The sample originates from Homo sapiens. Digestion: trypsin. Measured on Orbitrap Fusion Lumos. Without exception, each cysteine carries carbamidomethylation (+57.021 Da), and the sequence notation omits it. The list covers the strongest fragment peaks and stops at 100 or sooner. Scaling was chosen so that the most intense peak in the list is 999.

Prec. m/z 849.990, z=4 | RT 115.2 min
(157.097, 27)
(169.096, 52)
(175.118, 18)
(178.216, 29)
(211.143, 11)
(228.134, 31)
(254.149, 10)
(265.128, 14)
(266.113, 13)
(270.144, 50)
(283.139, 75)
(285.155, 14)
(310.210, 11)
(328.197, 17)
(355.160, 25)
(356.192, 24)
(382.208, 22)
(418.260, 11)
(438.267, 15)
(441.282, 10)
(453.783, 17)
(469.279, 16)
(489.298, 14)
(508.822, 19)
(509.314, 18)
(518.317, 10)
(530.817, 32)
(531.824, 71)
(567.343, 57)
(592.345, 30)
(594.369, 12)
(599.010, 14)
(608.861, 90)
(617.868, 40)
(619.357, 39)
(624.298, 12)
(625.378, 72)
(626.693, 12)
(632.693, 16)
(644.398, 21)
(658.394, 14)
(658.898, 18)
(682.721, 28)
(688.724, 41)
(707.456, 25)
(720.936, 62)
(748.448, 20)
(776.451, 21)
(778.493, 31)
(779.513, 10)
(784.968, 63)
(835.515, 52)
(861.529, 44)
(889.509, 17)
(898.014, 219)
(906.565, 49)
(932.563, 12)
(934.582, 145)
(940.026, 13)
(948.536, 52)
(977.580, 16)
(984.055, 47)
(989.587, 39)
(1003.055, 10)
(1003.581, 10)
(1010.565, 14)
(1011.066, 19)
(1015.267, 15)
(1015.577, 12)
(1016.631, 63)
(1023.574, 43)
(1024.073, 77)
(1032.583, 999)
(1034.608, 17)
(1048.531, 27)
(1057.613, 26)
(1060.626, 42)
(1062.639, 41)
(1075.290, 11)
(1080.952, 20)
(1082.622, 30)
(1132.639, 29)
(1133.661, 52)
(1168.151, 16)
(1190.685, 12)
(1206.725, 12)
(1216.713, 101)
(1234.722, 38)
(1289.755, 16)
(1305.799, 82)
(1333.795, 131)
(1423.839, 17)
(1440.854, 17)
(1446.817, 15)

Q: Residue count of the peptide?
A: Residues: 32.

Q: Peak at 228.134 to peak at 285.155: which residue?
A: Spacing 57.021 -> glycine (G), residue mass 57.021.

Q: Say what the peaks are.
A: y_1 (175.118), y_5 (619.357), y_8 (1016.631), y_8++ (508.822), y_12 (1440.854), y_12++ (720.936), y_13++ (784.968), y_15++ (898.014), y_15+++ (599.010), y_16++ (948.536), y_16+++ (632.693), y_17++ (984.055), y_18++ (1032.583), y_18+++ (688.724), y_20++ (1132.639), y_21++ (1168.151), y_30+++ (1080.952), b_2 (157.097), b_3 (228.134), b_4 (285.155), b_5 (356.192), b_6 (469.279), b_7 (625.378), b_9 (835.515), b_9++ (418.260), b_10 (934.582), b_11 (1062.639), b_11++ (531.824), b_12++ (567.343), b_13 (1234.722), b_13++ (617.868), b_14 (1333.795), y_12-NH3 (1423.839), y_13-NH3++ (776.451), y_16-NH3++ (940.026), y_18-H2O++ (1023.574), y_18-NH3++ (1024.073), b_13-H2O (1216.713), b_13-H2O++ (608.861), b_14-H2O++ (658.394), a_5 (328.197), a_6 (441.282), a_13 (1206.725), a_14 (1305.799), internal-PA (169.096), internal-PL (211.143), internal-PAT (270.144), internal-PLV (310.210), internal-PEQ (355.160), internal-PLVQ (438.267), internal-PATPEQ (624.298), b_14-H2O++ 13C (658.898)

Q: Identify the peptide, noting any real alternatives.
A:
- GVAGALRPLVQATVPATPEQPVLDLKRPFLSR | 99%